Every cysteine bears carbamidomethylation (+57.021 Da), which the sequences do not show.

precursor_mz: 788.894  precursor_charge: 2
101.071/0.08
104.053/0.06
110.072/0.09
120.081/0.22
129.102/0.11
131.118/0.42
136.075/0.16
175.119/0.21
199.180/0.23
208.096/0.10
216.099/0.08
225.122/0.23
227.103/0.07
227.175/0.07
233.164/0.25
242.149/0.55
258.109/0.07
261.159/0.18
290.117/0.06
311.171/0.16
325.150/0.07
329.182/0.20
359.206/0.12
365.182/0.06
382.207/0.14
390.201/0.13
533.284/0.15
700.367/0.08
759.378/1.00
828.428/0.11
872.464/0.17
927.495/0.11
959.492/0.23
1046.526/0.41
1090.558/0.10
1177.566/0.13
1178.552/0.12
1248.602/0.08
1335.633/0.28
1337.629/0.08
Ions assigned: 101.071 imm Q | 104.053 imm M | 175.119 y1 | 216.099 int. QS | 225.122 b2-NH3 | 227.103 int. PE | 242.149 b2 | 290.117 int. SAM | 311.171 b3-H2O | 329.182 b3 | 382.207 b4-H2O | 533.284 y4 | 759.378 y6 | 872.464 y7 | 959.492 y8 | 1046.526 y9 | 1177.566 y10 | 1248.602 y11 | 1335.633 y12
Interpretation: LQSAMSSLPEMVQR
Reliability: near certain, 99%
Modified residues: none; Elemental formula: C65H113N19O22S2; Monoisotopic mass: 1575.7749 Da; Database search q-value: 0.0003; Neutral mass: 1575.773 Da

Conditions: Proteins were subjected to digestion with trypsin. The data come from Q Exactive. Fragment peaks have been charge-reduced to 1+ wherever their charge could be determined.